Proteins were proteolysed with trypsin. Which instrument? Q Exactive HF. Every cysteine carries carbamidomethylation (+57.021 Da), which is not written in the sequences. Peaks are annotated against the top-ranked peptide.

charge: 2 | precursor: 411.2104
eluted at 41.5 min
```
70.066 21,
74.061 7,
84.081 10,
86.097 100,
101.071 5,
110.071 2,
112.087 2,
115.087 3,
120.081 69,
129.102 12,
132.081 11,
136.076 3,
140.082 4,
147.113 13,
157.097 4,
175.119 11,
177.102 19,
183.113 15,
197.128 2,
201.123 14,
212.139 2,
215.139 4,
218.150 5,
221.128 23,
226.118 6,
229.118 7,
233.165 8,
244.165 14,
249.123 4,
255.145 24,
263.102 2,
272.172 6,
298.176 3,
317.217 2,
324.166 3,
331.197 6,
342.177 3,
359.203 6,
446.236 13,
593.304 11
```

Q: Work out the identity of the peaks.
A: 175.12: y1; 272.17: y2; 359.20: y3; 446.24: y4; 593.30: y5; 229.12: b2; 255.15: y2-NH3; 342.18: y3-NH3; 201.12: a2; 263.10: DF internal; 70.07: imm. P; 86.10: imm. L/I; 112.09: imm. R-NH3; 120.08: imm. F

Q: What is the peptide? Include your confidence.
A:
1. LDFSSPR - 99%

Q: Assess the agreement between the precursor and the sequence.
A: From the calculated m/z, 411.2112, an error of -2.0 ppm follows.